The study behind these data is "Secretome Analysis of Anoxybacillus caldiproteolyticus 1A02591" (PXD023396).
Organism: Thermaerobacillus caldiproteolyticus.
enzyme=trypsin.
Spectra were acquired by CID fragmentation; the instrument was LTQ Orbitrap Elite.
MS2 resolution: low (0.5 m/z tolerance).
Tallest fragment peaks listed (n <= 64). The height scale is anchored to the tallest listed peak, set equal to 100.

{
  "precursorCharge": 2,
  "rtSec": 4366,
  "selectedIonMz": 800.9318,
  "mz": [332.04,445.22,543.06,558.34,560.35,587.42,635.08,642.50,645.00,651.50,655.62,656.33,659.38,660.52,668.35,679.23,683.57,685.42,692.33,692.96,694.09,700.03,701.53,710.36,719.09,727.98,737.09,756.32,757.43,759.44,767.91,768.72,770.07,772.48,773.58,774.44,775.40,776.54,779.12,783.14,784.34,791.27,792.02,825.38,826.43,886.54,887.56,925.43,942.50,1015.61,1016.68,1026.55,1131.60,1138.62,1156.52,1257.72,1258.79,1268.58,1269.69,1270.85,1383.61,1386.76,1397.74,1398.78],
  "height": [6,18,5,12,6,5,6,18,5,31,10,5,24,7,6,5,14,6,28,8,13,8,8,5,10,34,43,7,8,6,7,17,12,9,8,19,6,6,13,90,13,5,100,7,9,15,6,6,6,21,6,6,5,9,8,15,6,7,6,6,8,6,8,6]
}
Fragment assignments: 332.04 y3; 445.22 y4; 558.34 y5; 659.38 y6; 660.52 y6 isotope; 694.09 y12²⁺; 772.48 y7; 792.02 parent-H2O²⁺; 886.54 y8; 887.56 y8 isotope; 925.43 b8-NH3; 942.50 b8; 1015.61 y9; 1016.68 y9 isotope; 1026.55 b9-NH3; 1138.62 b10-H2O; 1156.52 b10; 1257.72 y11; 1258.79 y11 isotope; 1269.69 b11; 1270.85 b11 isotope; 1386.76 y12; 1397.74 b12; 1398.78 b12 isotope
Assignment: TLENQENLTLLQGK (99%)
Formula: C68H117N19O25; Monoisotopic mass: 1599.8468 Da; Precursor mass error: +1.4 ppm; Explained intensity: 39%; Bonds covered: 10 of 13; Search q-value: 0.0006; Order taken from the database: T1-L2, N4-Q5, G13-K14